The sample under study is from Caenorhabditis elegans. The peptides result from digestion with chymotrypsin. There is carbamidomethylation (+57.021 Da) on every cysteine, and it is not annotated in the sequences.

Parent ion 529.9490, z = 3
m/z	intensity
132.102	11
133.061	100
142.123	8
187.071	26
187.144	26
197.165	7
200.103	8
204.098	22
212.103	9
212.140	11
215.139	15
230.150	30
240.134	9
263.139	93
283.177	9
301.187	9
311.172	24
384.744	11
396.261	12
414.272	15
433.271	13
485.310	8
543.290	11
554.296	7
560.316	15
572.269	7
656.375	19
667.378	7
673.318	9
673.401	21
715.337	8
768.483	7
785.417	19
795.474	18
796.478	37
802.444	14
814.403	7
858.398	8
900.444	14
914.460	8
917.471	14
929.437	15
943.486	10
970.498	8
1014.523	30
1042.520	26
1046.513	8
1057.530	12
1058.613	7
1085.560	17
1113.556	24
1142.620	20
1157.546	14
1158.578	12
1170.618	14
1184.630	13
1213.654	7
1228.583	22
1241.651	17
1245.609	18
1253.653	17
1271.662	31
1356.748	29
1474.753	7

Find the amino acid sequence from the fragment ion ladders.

With m/z 529.9490 and charge 3+, the precursor has a neutral mass of 1586.825 Da.

The y ions, taken from the C-terminus, build up from water plus a proton (19.018):
y1 133.061: +114.043 = N
y2 204.098: +71.037 = A
y 560.316: +356.218 = a stretch of undetermined residues
y 673.401: +113.085 = L/I
y 802.444: +129.043 = E
y 917.471: +115.027 = D
y 1046.513: +129.042 = E
y 1245.609: +199.096 = a gap that may be A + Q (this step gives no order)
y 1474.753: +229.144 = a gap that may be K + T (this step gives no order)
From the last y ion to the whole peptide (MH+): 113.08 = L/I

For the b series, read from the N-terminus and start from a proton (1.007):
b2 215.139: +214.132 = a gap that may be L/I + T (this step gives no order)
b4 414.272: +199.133 = a gap that may be A + K (this step gives no order)
b 1184.630: +770.358 = a stretch of undetermined residues
b 1271.662: +87.032 = S
From: last b ion; to: whole peptide (MH+ - H2O); difference: 298.16 = a stretch of undetermined residues

The complement of y 1474.753 lies 101.05 from b 215.139: T
The complement of y 1245.609 lies 128.09 from b 215.139: K
The complement of y 1245.609 lies 71.04 from b 414.272: A
The complement of y 1046.513 lies 128.05 from b 414.272: Q
The complement of y 560.316 lies 156.11 from b 1184.630: R
The complement of y 204.098 lies 113.08 from b 1271.662: L/I

The peptide assignment is LTKAQEDELRSIAN, for which the calculated mass is 1586.826 Da. Caveat: nothing in these steps tells L from I.

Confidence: confident, 99%
Peak labels: 133.061 [y(1)], 187.071 [y(2)-NH3], 187.144 [a(2)], 200.103 [int(AQ)], 204.098 [y(2)], 212.140 [int(TK-H2O)], 215.139 [b(2)], 230.150 [int(TK)], 283.177 [int(TKA-H2O)], 301.187 [int(TKA)], 396.261 [b(4)-H2O], 414.272 [b(4)], 543.290 [y(5)-NH3], 560.316 [y(5)], 656.375 [y(6)-NH3], 673.401 [y(6)], 785.417 [y(7)-NH3], 802.444 [y(7)], 900.444 [y(8)-NH3], 917.471 [y(8)], 1046.513 [y(9)], 1157.546 [y(10)-NH3], 1184.630 [b(10)], 1228.583 [y(11)-NH3], 1245.609 [y(11)], 1253.653 [b(11)-H2O], 1271.662 [b(11)], 1474.753 [y(13)]